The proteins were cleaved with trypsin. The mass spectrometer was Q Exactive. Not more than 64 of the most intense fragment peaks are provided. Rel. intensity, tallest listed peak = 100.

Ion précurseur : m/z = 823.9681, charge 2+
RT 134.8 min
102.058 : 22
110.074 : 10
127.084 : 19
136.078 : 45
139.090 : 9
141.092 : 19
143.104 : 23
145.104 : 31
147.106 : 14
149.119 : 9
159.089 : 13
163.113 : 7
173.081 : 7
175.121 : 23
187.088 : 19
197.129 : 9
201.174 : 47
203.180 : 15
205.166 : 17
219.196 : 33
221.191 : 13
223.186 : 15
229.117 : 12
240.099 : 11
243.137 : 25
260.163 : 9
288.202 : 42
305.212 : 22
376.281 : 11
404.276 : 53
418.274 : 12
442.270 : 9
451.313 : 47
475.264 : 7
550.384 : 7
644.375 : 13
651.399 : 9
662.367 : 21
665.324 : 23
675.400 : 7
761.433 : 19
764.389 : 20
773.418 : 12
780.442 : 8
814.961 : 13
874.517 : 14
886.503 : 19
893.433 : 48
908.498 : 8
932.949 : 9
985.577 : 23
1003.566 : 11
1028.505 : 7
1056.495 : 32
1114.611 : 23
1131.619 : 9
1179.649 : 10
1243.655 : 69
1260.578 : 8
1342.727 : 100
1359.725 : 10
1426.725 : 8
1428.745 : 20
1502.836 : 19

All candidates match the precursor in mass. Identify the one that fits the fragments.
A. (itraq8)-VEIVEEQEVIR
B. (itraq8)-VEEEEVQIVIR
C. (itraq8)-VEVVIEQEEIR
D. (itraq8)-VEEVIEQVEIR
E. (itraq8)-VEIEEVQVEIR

Option D, (itraq8)-VEEVIEQVEIR. The matched b and y ions number 11 for A, 8 for B, 6 for C, 15 for D and 9 for E.

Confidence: 0.99
Fragment annotation:
m/z 1342.727: b(9)-NH3
m/z 1243.655: y(10)
m/z 404.276: b(1)
m/z 288.202: y(2)
m/z 175.121: y(1)
m/z 985.577: y(8)
m/z 1114.611: y(9)
m/z 305.212: tag ion
m/z 662.367: b(3)
m/z 886.503: y(7)
m/z 761.433: b(4)
m/z 874.517: b(5)
m/z 814.961: prec-H2O^2+
m/z 644.375: y(5)
m/z 773.418: y(6)
m/z 1003.566: b(6)
m/z 376.281: a(1)
m/z 1359.725: b(9)
m/z 1131.619: b(7)